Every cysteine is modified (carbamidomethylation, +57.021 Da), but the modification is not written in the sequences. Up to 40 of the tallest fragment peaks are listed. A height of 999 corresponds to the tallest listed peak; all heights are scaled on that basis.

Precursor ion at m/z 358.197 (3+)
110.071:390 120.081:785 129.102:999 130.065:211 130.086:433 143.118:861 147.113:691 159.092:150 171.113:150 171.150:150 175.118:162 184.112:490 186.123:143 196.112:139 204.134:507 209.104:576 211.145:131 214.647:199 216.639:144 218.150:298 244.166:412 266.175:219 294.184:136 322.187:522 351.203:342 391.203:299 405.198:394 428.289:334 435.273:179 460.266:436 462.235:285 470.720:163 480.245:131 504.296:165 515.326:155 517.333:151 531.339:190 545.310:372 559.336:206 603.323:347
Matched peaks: y1 = 147.113 | y2 = 204.134 | y3 = 351.203 | y4 = 480.245 | b2 = 209.104 | b3 = 322.187 | b4 = 435.273 | y1-H2O = 129.102 | y1-NH3 = 130.086 | y2-H2O = 186.123 | y4-H2O = 462.235 | b5-H2O = 504.296 | imm. H = 110.071 | imm. F = 120.081
Putative peptide: AHLLSAEFGK (prob. 50%); alternatively AHILSAEFGK (prob. 50%)
Measured neutral mass: 1071.569 Da

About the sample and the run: The study's record names Homo sapiens and Mus musculus. The peptides result from digestion with trypsin. Fragmentation type: HCD.